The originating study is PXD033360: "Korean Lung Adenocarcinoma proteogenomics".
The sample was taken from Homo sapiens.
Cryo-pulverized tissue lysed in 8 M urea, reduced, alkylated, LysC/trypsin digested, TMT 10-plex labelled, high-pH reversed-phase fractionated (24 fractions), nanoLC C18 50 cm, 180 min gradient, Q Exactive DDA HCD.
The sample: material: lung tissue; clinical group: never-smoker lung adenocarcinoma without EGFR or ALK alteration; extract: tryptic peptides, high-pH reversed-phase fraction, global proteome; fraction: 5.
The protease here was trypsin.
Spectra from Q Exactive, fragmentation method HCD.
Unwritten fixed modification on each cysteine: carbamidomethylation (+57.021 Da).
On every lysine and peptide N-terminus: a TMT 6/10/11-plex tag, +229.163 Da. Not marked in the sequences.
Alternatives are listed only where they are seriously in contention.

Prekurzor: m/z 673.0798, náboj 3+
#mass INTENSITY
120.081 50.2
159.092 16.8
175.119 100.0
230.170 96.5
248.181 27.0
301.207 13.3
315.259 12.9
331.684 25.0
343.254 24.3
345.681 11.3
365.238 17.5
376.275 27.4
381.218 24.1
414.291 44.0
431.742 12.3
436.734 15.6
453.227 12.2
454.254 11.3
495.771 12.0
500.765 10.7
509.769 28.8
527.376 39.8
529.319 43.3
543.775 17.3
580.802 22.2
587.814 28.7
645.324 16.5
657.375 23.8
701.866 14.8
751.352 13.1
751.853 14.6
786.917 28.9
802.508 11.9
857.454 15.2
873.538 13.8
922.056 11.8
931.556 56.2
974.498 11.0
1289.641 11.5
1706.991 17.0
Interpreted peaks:
* 175.119 = y1 +R
* 343.254 = b1 +L
* 414.291 = b2 +A
* 527.376 = b3 +L
* 802.508 = b5 +FQ
* 873.538 = b6 +A
* 922.056 = b13++
* 315.259 = a1
* 120.081 = Imm-F
* 230.170 = intact tag
Top candidate: LALFQAIGKEVVDR
Est. probability: 90%
Precursor mass error: +1.9 ppm
Share of listed intensity explained: 40%
Bonds covered: 6 of 13
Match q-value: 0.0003
From protein: Epiplakin (EPPK1, P58107)
Species: Homo sapiens
Neutral mass: 2016.218 Da